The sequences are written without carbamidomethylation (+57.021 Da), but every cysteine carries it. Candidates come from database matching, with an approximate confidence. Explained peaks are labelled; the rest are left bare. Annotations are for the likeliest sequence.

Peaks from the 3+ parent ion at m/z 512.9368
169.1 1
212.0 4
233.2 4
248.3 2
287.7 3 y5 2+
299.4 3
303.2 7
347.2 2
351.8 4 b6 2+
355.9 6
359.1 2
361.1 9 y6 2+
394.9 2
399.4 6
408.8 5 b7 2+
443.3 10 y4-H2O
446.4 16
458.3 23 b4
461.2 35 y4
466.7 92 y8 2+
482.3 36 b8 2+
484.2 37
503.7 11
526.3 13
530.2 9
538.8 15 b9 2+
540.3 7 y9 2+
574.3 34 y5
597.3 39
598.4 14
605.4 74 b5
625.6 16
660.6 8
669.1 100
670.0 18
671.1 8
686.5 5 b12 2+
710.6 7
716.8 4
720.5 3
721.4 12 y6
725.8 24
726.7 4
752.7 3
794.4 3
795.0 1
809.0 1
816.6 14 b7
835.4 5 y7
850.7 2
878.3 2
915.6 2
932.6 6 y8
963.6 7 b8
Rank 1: RSTIFPNFIGHTF, probability 99%
Calculated mass: 1535.7885 Da
Mass error: +0.0 ppm
Matched intensity: 51%
Cleavages seen: 7 of 12
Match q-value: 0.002
Cleavage: one end was not made by the enzyme
Order not fixed by the main ion series: R1-I4, G10-T12

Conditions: Sample origin: Staphylococcus aureus subsp. aureus str. Newman. Protein digestion was performed with trypsin. Fragments were measured at unit resolution, so match them within 0.5 m/z.